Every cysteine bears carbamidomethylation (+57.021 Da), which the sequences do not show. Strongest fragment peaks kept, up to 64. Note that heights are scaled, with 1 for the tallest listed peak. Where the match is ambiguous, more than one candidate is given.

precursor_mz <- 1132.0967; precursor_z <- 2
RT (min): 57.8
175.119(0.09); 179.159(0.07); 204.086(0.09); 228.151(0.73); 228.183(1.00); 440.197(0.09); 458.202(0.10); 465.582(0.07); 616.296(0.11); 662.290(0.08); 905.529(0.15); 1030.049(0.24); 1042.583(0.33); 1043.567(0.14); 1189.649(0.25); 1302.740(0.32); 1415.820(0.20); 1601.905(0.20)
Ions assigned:
175.119	y1
662.290	b6
905.529	y8
1030.049	y17²⁺
1042.583	y9
1189.649	y10
1302.740	y11
1415.820	y12
1601.905	y13
Proposed peptides:
1. GFPCSLWILFHFLTVQAAR (90%)
Modifications: only the fixed ones; Elemental formula: C109H159N27O24S; Mass error: +0.7 ppm; Share of listed intensity explained: 44%; Bonds covered: 8 of 18; Source protein: Sulfhydryl oxidase (QSOX1, A0A9L0S1K0); Measured neutral mass: 2262.179 Da; Residues whose order the peaks leave open: G1-F2, P3-L6, F12-A18

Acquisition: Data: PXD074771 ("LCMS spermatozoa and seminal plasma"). organism=Equus caballus. Sample details: material: seminal plasma. Protease for the digest: trypsin. Acquisition details: instrument Q Exactive HF, fragmentation HCD.